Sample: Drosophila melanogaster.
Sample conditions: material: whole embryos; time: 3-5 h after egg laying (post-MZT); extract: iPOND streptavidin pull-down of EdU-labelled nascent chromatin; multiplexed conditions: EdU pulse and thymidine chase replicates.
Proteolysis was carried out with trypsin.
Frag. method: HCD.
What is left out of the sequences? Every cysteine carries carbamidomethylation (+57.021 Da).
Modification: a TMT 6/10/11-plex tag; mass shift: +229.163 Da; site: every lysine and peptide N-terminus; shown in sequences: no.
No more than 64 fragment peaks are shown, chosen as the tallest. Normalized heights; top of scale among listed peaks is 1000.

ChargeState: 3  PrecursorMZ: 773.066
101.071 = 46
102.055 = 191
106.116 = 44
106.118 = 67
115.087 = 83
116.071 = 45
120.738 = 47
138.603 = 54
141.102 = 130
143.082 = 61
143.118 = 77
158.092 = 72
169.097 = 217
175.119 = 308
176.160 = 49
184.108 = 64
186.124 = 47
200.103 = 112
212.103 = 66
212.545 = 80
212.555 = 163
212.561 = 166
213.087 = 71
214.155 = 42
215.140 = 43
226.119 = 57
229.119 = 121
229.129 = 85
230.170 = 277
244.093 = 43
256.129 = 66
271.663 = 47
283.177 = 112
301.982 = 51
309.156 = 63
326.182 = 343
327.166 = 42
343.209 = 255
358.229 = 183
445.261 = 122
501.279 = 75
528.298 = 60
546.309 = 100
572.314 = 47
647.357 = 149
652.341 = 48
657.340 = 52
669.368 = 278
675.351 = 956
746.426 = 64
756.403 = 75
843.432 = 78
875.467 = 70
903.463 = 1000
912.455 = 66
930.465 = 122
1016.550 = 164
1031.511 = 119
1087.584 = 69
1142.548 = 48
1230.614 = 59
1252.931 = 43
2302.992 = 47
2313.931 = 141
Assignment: QSTEVELAAQTSSSPAGTPAR (99%)
Modifications: only the fixed ones
Share of listed intensity explained: 79%
Bond coverage: 16 of 20
Neutral mass: 2316.176 Da
Stretches of unproven order: V5-E6, A9-Q10, G17-T18, P19-A20
Assigned peaks:
  101.071 imm Q
  102.055 imm E
  115.087 internal AA-CO
  141.102 internal PA-CO
  143.082 internal AA
  158.092 y1-NH3
  169.097 internal PA
  175.119 y1
  200.103 internal AQ
  226.119 internal PAG
  229.119 internal EV
  229.129 y2-NH3
  230.170 tag ion
  256.129 internal SPA
  326.182 y3-NH3
  327.166 internal PAGT
  343.209 y3
  358.229 b1
  445.261 b2
  501.279 y5
  528.298 b3-H2O
  546.309 b3
  572.314 y6
  647.357 a4
  652.341 y7-NH3
  657.340 b4-H2O
  669.368 y7
  675.351 b4
  756.403 y8
  843.432 y9
  875.467 a6
  903.463 b6
  912.455 y10-H2O
  930.465 y10
  1016.550 b7
  1031.511 y11
  1087.584 b8
  1142.548 y12-NH3
  1230.614 y13